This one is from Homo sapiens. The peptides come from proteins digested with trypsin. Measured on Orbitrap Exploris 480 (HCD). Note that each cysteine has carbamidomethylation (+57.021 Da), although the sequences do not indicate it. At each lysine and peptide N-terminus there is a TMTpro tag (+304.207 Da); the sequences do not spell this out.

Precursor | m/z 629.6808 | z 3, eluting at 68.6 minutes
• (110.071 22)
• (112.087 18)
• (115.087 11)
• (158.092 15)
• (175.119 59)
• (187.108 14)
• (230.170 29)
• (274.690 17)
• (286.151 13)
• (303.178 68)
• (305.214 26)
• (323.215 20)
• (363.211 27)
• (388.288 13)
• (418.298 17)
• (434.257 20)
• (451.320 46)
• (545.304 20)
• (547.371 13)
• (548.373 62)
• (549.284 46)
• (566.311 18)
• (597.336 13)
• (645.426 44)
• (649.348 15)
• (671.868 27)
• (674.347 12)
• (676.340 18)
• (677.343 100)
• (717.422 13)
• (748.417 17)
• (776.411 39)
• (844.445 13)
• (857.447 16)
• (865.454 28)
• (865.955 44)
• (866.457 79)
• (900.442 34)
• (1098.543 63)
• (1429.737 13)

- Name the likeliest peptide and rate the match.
  LSQRPTPEELEQR (prob. 99%)

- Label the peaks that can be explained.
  {"112.087": "immonium R-17", "158.092": "y1-17", "175.119": "y1", "286.151": "y2-17", "303.178": "y2", "305.214": "cleaved tag", "418.298": "b1", "545.304": "y4", "671.868": "b9^2+", "674.347": "y5", "900.442": "y7", "1098.543": "y9"}

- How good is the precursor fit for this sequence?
  The mass error is +1.2 ppm, as the calculated m/z is 629.6800.

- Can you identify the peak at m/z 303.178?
  The ion at m/z 303.178 is y2, corresponding to the last 2 residues (QR), charge 1+.